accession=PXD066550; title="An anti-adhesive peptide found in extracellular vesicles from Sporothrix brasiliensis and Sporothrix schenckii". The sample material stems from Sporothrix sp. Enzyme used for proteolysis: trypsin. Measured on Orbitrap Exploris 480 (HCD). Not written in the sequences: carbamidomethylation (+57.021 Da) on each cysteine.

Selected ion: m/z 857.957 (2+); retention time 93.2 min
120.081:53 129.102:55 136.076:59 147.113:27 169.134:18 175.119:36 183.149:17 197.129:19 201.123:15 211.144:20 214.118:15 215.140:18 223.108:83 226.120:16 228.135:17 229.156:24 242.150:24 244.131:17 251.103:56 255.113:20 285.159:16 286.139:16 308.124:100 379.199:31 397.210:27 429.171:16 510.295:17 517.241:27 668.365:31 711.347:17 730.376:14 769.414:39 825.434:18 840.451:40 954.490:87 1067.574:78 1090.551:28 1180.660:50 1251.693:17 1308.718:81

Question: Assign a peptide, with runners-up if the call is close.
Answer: SYGVGALINATGTLSYK
Match confidence: secure

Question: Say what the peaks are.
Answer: y1-H2O+ (129.102), immonium Y (136.076), y1+ (147.113), internal TL-H2O (197.129), internal LS (201.123), internal GVG (214.118), internal TL (215.140), a2+ (223.108), internal IN (228.135), internal GAL (242.150), b2+ (251.103), internal GVGA (285.159), b3+ (308.124), y3-H2O+ (379.199), y3+ (397.210), y4+ (510.295), b6-H2O+ (517.241), y6+ (668.365), y7+ (769.414), y8+ (840.451), y9+ (954.490), y10+ (1067.574), y11+ (1180.660), y12+ (1251.693), y13+ (1308.718)